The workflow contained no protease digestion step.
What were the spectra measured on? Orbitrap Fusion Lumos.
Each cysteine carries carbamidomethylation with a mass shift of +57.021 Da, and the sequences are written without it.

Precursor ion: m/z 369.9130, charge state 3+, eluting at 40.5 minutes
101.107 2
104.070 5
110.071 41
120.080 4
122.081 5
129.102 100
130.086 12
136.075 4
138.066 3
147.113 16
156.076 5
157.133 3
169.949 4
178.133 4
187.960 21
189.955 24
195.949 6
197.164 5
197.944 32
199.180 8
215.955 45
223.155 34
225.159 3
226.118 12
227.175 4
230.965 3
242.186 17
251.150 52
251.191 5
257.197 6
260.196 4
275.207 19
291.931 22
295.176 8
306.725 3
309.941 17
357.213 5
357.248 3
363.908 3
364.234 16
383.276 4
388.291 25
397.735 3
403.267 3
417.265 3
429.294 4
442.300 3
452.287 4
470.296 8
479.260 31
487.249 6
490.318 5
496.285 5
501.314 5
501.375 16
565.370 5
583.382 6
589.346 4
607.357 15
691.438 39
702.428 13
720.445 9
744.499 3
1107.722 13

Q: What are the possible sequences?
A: HLLDKILKK [confident]

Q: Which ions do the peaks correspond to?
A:
mz,ion
129.102,y1-H2O
251.150,b2
110.071,Imm-H
223.155,a2
479.260,b4
388.291,y3
275.207,y2
242.186,int. KI
147.113,y1
501.375,y4
364.234,b3
607.357,b5
1107.722,precursor
702.428,b6-H2O
130.086,y1-NH3
720.445,b6
295.176,b5-H2O^2
199.180,int. LL-CO
470.296,int. LLDK
257.197,y2-H2O
251.191,y4^2
357.213,int. LDK
589.346,b5-H2O
429.294,y7^2
227.175,int. LL
744.499,y6
306.725,y5-NH3^2
363.908,precursor-H2O^3
417.265,b7^2
101.107,Imm-K